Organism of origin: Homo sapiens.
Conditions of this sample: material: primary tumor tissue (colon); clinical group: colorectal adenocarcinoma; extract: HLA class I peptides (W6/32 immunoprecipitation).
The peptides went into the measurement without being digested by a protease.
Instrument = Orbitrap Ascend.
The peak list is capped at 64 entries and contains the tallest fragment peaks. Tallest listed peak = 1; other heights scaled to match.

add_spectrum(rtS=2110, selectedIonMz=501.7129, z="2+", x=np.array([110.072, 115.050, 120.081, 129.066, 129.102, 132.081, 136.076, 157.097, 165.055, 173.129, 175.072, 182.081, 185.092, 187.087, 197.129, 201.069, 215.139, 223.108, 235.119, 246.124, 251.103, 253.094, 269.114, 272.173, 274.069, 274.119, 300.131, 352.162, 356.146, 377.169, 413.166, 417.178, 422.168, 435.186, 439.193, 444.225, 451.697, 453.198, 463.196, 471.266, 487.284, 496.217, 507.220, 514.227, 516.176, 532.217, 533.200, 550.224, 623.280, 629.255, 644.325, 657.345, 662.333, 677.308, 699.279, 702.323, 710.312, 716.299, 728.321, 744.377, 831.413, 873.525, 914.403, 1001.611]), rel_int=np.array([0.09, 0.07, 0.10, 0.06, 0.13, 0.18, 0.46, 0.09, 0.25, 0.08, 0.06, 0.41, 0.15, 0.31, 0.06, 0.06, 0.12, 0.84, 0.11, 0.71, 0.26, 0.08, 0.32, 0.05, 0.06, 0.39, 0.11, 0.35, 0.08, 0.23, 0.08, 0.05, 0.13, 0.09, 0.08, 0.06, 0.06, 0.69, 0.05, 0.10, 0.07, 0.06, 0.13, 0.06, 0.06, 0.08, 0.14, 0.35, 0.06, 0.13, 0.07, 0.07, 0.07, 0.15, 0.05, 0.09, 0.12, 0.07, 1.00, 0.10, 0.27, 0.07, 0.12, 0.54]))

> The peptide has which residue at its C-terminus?
Y (tyrosine).

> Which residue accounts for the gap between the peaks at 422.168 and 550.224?
A gap of 128.056 fits glutamine (Q), residue mass 128.059.

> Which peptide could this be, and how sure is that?
SYGNQPSSY [confident]

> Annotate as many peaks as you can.
136.076 -> imm Y, 182.081 -> y1, 223.108 -> a2, 251.103 -> b2, 269.114 -> y2, 300.131 -> int(GNQ), 356.146 -> y3, 422.168 -> b4, 435.186 -> y4-18, 453.198 -> y4, 463.196 -> int(YGNQ), 532.217 -> b5-18, 533.200 -> b5-17, 550.224 -> b5, 716.299 -> b7-18

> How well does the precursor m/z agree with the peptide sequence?
We calculate m/z 501.7118, so the error is +2.2 ppm.

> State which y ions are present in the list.
y1, y2, y3 and y4.

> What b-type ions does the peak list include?
b2, b4 and b5.